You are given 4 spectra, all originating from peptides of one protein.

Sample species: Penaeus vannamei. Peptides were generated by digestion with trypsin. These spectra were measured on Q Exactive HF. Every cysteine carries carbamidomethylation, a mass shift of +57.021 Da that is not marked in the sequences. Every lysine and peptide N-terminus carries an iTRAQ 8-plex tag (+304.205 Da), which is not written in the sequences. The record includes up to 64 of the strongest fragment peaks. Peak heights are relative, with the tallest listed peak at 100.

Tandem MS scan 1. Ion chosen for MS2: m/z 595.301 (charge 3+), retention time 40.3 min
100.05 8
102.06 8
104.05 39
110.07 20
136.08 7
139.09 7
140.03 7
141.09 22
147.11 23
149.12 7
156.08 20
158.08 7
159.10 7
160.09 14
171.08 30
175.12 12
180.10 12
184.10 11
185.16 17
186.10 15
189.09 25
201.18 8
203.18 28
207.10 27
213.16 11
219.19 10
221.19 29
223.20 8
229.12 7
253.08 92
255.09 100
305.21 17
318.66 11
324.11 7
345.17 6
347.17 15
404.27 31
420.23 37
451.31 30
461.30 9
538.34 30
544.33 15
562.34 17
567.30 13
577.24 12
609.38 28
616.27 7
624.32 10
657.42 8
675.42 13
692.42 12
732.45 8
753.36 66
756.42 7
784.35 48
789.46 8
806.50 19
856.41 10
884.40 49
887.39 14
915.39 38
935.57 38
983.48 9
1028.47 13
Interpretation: DFCGMLM(+15.99)ASK - 99%
Marked peaks: 104.05 imm. M, 420.23 b1+, 451.31 y1+, 538.34 y2+, 567.30 b2+, 609.38 y3+, 692.42 y4-CH4SO+, 756.42 y4+, 784.35 b4+, 887.39 a5+, 915.39 b5+, 1028.47 b6+

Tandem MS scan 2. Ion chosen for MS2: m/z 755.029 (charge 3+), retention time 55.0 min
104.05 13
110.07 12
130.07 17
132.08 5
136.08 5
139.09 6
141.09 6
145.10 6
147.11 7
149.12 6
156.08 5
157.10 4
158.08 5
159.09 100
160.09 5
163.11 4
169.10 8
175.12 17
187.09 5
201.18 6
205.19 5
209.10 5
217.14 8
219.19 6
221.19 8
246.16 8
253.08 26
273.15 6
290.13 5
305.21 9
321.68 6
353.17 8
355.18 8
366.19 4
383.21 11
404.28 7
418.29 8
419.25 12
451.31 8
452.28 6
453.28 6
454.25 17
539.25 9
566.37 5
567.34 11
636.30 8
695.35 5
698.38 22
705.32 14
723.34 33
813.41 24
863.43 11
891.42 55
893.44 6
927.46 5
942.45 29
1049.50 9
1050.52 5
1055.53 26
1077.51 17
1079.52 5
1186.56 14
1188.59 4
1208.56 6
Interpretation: NCGSPAWMLEDMLAHAR - 99%
Marked peaks: 104.05 imm. M, 110.07 imm. H, 159.09 imm. W, 169.10 internal PA, 175.12 y1+, 209.10 internal AH, 246.16 y2+, 355.18 internal PAW, 366.19 y3-NH3+, 383.21 y3+, 454.25 y4+, 567.34 y5+, 636.30 b3+, 695.35 a4+, 698.38 y6+, 705.32 b4-H2O+, 723.34 b4+, 813.41 y7+, 891.42 b6+, 942.45 y8+, 1055.53 y9+, 1077.51 b7+, 1186.56 y10+, 1208.56 b8+

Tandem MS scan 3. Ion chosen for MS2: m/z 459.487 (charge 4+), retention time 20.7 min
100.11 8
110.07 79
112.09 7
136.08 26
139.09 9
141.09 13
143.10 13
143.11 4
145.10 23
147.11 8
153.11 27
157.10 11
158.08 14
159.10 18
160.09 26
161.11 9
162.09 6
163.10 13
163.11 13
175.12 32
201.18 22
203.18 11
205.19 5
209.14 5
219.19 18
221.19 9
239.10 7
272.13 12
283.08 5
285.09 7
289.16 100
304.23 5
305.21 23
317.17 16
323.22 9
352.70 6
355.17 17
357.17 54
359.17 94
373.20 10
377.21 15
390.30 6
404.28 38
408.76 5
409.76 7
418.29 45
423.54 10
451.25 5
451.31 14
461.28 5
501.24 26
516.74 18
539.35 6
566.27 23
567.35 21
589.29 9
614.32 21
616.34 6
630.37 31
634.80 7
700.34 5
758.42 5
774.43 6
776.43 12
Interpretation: VYHVDGDRPDTTR - 99%
Marked peaks: 110.07 imm. H, 112.09 imm. R-NH3, 136.08 imm. Y, 175.12 y1+, 352.70 b3++, 373.20 y6++, 377.21 y3+, 404.28 b1+, 423.54 y11+++, 516.74 y9++, 539.35 a2+, 566.27 y10++, 567.35 b2+, 589.29 y5+, 634.80 y11++

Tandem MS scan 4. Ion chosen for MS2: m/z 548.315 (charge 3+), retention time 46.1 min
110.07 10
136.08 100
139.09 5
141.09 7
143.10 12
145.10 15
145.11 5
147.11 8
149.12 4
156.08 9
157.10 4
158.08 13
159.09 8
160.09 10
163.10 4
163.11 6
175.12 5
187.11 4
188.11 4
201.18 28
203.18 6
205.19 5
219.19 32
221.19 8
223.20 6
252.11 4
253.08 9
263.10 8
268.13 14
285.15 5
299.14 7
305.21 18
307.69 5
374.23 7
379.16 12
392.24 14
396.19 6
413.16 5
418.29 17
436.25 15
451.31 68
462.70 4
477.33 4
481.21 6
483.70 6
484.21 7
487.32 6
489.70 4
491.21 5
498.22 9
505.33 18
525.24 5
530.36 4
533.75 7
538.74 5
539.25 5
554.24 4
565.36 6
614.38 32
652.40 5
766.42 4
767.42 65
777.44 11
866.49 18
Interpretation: SLFDVYYK - 99%
Marked peaks: 136.08 imm. Y, 263.10 internal FD, 307.69 y2++, 392.24 b1+, 451.31 y1+, 477.33 a2+, 487.32 b2-H2O+, 505.33 b2+, 614.38 y2+, 652.40 b3+, 767.42 b4+, 777.44 y3+, 866.49 b5+

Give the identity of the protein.
Sphingomyelin phosphodiesterase (C7M84_010763, A0A423T323).

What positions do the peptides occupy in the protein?
DFCGMLMASK (149-158), NCGSPAWMLEDMLAHAR (243-259), VYHVDGDRPDTTR (492-504), SLFDVYYK (559-566).

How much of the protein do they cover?
48 of 618 residues; coverage 8%.